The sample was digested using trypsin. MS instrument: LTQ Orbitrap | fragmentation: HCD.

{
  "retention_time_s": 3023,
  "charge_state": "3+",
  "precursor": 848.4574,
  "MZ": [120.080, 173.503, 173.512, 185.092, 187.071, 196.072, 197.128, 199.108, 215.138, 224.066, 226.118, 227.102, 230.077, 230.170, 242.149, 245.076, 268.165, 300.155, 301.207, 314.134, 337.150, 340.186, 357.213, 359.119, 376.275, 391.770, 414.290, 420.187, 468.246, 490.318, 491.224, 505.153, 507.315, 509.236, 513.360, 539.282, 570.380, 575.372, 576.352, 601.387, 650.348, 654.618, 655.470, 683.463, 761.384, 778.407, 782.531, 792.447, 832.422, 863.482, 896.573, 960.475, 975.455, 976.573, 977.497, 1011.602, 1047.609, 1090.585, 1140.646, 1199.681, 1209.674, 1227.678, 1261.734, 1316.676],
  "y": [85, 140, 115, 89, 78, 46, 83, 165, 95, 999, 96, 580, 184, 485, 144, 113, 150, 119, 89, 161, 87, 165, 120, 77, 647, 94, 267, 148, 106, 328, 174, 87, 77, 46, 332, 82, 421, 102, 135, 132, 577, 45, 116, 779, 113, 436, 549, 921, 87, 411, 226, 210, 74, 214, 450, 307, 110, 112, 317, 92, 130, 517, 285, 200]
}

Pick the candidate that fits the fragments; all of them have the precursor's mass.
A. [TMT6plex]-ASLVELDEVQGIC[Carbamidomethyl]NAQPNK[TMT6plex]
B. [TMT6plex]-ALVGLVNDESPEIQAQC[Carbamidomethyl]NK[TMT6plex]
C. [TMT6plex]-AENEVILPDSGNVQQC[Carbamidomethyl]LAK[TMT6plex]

[TMT6plex]-ALVGLVNDESPEIQAQC[Carbamidomethyl]NK[TMT6plex], candidate B.

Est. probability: 0.99
Peak annotations:
683.463,b5
376.275,y1
227.102,PE internal
650.348,y3
782.531,b6
1227.678,b10
230.170,whole tag
977.497,y6
778.407,y4
570.380,b4
513.360,b3
490.318,y2
1140.646,b9
1011.602,b8
414.290,b2
896.573,b7
960.475,y6-NH3
1316.676,y9
230.077,ND internal
340.186,PEI internal
199.108,PE-CO internal
314.134,ESP internal
242.149,IQ internal
1209.674,b10-H2O
655.470,a5
245.076,DE internal
761.384,y4-NH3
1090.585,y7
468.246,PEIQ internal
1199.681,a10
185.092,SP internal
301.207,b1
832.422,y5-NH3
539.282,PEIQA internal
359.119,NDE internal